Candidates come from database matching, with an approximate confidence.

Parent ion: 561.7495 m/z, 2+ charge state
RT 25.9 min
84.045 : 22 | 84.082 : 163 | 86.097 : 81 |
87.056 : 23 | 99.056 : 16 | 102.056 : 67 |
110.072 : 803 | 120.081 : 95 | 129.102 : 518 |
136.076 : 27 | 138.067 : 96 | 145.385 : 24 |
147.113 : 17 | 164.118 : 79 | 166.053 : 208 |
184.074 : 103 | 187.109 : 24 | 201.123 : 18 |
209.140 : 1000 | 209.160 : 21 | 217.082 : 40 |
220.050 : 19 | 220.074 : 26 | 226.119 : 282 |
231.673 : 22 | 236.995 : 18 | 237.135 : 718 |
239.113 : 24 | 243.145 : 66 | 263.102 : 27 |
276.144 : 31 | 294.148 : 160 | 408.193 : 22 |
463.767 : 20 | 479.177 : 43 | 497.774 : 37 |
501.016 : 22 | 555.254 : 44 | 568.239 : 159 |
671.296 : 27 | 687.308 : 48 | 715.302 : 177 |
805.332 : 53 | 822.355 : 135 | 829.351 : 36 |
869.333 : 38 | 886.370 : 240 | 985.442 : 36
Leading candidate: HVSEDFNKM[Oxidation]
P(correct): 0.99
Modifications: oxidation on M9
Elemental formula: C47H71N13O17S
Precursor error: +2.9 ppm
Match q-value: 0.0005
Organism: Homo sapiens
Measured neutral mass: 1121.484 Da
Ions assigned: 166.053 -> y1; 294.148 -> y2; 408.193 -> y3; 555.254 -> y4; 886.370 -> y7; 985.442 -> y8; 237.135 -> b2; 568.239 -> b5; 715.302 -> b6; 829.351 -> b7; 869.333 -> y7-NH3; 209.140 -> a2; 687.308 -> a6; 187.109 -> int. VS; 217.082 -> int. SE; 243.145 -> int. NK; 263.102 -> int. DF; 479.177 -> int. SEDF; 84.045 -> imm. E-H2O; 84.082 -> imm. K-NH3; 87.056 -> imm. N; 102.056 -> imm. E; 110.072 -> imm. H; 120.081 -> imm. F

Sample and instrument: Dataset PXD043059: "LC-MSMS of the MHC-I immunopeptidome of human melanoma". Species sampled: Homo sapiens. The sample: extract: MHC class I immunoprecipitated peptides. The experiment did not involve protease digestion of the sample. Spectrometer: orbitrap.